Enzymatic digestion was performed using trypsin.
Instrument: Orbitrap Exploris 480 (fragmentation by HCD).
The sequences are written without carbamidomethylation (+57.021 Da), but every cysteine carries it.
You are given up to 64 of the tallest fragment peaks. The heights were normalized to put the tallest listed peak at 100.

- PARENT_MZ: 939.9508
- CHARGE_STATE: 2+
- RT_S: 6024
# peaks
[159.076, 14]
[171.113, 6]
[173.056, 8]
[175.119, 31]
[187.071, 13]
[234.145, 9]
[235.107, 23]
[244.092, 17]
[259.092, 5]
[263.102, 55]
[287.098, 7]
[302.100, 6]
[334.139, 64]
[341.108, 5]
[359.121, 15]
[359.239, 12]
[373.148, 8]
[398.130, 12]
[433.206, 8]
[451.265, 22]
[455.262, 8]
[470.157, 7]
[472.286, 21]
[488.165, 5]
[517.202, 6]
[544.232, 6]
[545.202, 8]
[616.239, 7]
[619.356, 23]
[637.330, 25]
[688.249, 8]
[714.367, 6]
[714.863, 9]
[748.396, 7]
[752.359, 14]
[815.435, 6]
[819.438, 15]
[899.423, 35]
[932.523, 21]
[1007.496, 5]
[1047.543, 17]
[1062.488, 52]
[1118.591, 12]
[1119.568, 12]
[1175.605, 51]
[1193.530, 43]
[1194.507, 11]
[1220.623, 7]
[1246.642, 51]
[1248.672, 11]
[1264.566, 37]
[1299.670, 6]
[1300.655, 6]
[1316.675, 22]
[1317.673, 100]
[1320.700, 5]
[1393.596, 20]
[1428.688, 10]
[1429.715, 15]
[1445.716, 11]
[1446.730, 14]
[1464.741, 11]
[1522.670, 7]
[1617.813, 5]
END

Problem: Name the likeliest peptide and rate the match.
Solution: GADGNFAAGADIAEFPTVR
Chance of being right: 0.99
Alternatives: none in contention

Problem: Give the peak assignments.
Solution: 175.119 -> y1, 244.092 -> b3, 287.098 -> int. DGN, 398.130 -> b5-NH3, 455.262 -> y4-NH3, 472.286 -> y4, 545.202 -> b6-NH3, 616.239 -> b7-NH3, 619.356 -> y5, 748.396 -> y6, 819.438 -> y7, 932.523 -> y8, 1047.543 -> y9, 1118.591 -> y10, 1175.605 -> y11, 1246.642 -> y12, 1299.670 -> y13-H2O, 1300.655 -> y13-NH3, 1317.673 -> y13, 1446.730 -> y14-H2O, 1464.741 -> y14, 1617.813 -> y16-H2O
Further peaks fit a co-eluting peptide: DAGDEEAMYFDADYIR, 2+, precursor 940.88. Ions: 187.071 -> b2, 359.121 -> b4, 451.265 -> y3, 488.165 -> b5, 637.330 -> y5, 752.359 -> y6, 899.423 -> y7, 1062.488 -> y8, 1193.530 -> y9, 1264.566 -> y10